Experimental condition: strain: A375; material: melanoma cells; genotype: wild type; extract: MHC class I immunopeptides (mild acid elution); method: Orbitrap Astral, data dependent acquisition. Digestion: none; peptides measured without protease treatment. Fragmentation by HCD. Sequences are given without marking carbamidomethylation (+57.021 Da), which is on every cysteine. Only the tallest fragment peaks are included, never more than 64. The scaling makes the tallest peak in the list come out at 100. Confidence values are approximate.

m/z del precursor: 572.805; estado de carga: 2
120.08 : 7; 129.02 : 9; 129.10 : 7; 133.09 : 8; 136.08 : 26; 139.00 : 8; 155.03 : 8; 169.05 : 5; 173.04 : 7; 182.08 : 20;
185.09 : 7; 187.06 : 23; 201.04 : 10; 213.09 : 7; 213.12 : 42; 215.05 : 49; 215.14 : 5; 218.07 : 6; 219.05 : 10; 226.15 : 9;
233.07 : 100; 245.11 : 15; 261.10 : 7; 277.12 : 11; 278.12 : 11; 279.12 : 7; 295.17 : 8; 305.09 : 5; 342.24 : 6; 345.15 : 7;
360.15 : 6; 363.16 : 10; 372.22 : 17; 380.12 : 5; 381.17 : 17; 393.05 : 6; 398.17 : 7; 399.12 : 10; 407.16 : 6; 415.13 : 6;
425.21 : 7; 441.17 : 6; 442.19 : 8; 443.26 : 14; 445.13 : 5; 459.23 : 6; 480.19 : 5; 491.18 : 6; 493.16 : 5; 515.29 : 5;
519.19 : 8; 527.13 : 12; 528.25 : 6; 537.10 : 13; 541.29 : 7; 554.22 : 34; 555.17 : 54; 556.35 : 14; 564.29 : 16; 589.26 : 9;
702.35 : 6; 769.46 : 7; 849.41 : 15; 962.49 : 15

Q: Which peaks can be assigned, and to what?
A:
- 136.08: immonium Y
- 372.22: y4
- 564.29: precursor-NH3^2+
- 443.26: y5
- 556.35: y6
- 589.26: b5
- 213.09: b2
- 769.46: y8
- 185.09: a2
- 702.35: b6
- 515.29: y10^2+

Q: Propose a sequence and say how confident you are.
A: DPYNVLAPKGA
Conf.: 99%